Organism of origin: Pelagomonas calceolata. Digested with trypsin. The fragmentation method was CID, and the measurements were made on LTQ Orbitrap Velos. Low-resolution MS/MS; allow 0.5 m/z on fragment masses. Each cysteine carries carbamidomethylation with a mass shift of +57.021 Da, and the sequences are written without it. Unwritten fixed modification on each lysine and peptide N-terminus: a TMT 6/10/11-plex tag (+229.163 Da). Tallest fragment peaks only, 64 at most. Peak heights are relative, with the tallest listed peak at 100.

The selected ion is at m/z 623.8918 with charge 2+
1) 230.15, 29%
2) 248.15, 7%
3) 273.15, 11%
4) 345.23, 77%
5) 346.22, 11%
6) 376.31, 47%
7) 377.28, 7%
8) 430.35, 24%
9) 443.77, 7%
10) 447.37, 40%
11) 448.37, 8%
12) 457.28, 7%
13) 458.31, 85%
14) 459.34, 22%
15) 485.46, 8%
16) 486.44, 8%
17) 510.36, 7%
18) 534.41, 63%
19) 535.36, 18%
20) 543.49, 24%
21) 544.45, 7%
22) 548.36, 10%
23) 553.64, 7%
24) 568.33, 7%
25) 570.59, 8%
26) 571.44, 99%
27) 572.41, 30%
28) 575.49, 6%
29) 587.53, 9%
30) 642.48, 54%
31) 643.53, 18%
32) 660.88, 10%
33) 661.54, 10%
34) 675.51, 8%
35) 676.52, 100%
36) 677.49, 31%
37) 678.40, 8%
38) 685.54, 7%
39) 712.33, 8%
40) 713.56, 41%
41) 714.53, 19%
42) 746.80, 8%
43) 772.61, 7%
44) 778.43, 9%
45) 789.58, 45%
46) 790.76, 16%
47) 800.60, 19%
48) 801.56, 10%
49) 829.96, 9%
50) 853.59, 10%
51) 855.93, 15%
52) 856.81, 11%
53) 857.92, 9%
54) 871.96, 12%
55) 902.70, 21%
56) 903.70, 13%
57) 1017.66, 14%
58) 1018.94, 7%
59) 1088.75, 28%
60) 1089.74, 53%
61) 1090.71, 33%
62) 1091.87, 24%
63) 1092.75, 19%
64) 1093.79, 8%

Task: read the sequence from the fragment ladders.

The precursor appears at m/z 623.8918 with charge 2+; its neutral mass is 1245.769 Da.

y series read C-terminus first; origin at water plus a proton (19.018):
y1 376.31: +357.29 = K(+229.16)
y2 447.37: +71.06 = A
y3 534.41: +87.04 = S
y5 676.52: +142.11 = tentatively A + A
y6 789.58: +113.06 = L/I
y7 902.70: +113.12 = L/I
Remainder from the last y ion to MH+: 344.08 = D with the terminal +229.16

b series, reading in from the N-terminus, initial value a proton (1.007):
b1 345.23: +344.22 = D with the terminal +229.16
b2 458.31: +113.08 = L/I
b3 571.44: +113.13 = L/I
b4 642.48: +71.04 = A
b5 713.56: +71.08 = A
b6 800.60: +87.04 = S
Beyond the last b ion, up to the whole peptide (MH+, less water): 428.17 = a gap that could be A + K(+229.16)

The spectrum matches DLLAASAK, whose calculated mass is 1245.770 Da. The ladders do not distinguish L from I.

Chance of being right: 99%
Matched peaks:
345.23,b1
376.31,y1
377.28,y1 13C
430.35,a2 or y2-NH3
447.37,y2
448.37,y2 13C
458.31,b2
459.34,b2 13C
534.41,y3
535.36,y3 13C
543.49,a3
571.44,b3
572.41,b3 13C
642.48,b4
643.53,b4 13C
676.52,y5
677.49,y5 13C
685.54,a5
713.56,b5
714.53,b5 13C
789.58,y6
790.76,y6 13C
800.60,b6
801.56,b6 13C
853.59,b7-H2O
902.70,y7
903.70,y7 13C